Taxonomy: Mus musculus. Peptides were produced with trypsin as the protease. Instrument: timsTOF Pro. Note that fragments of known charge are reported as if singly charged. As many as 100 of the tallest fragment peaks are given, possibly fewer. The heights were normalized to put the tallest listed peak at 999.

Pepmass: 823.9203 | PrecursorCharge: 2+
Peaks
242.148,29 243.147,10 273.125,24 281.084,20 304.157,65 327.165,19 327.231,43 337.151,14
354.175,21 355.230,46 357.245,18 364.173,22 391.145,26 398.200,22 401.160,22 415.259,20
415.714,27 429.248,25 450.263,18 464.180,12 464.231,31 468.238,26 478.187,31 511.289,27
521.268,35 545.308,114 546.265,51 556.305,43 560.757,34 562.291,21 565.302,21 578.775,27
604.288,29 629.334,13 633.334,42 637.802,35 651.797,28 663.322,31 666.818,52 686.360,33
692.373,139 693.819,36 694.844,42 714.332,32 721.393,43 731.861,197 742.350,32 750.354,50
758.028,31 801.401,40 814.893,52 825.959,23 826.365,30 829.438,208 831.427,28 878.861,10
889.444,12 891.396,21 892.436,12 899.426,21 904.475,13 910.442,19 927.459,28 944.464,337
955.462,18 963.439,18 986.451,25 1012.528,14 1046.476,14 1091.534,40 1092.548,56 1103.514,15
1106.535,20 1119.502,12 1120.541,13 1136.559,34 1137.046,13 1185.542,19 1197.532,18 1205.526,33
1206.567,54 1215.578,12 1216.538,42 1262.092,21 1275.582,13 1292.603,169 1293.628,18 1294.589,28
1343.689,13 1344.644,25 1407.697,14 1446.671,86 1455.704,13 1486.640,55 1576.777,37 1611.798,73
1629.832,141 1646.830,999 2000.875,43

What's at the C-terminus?
Arginine [R].

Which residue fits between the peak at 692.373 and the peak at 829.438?
The interval measures 137.065 and matches histidine (H), residue mass 137.059.

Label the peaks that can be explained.
304.16: y2 +ER
545.31: y4 +QI
692.37: y5 +F
829.44: y6 +H
944.46: y7 +N[Deamidated]
1091.53: y8 +F
546.27: y8^2+
1292.60: y10 +SN
731.86: y12^2+ +GI
242.15: b3 +ALG
355.23: b4 +I
556.31: b6 +SN
955.46: b9 +FN[Deamidated]H
1343.69: b12 +FQI
1275.58: y10-NH3
637.80: y10-H2O^2+
694.84: y11-NH3^2+
686.36: b7-NH3
663.32: b12-H2O^2+
1455.70: b13-NH3
1646.83: prec
464.18: internal-SNFN[Deamidated]

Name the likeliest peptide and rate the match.
ALGISNFN[Deamidated]HFQIER
Est. probability: 99%
Next best: none